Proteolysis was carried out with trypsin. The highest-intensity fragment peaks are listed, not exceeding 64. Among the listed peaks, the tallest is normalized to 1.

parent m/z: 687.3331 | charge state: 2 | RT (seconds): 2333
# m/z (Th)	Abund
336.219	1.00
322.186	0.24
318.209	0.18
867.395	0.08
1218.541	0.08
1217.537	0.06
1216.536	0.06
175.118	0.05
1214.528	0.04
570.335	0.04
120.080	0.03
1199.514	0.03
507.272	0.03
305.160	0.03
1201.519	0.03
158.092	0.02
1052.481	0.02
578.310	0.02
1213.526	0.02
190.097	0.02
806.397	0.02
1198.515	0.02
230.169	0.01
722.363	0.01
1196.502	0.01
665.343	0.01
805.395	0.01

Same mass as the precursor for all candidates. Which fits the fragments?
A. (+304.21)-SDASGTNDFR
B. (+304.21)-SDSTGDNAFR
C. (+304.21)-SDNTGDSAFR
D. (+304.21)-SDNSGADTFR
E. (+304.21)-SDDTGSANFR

Candidate A, (+304.21)-SDASGTNDFR. Matched b and y ions stand at 8 for A, 5 for B, 6 for C, 5 for D and 5 for E.

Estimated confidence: 0.99
Peak labels:
120.080,Imm-F
158.092,y1-NH3
175.118,y1
305.160,y2-NH3
322.186,y2
507.272,b2
578.310,b3
665.343,b4
722.363,b5
805.395,b6-H2O
867.395,y8
1052.481,b8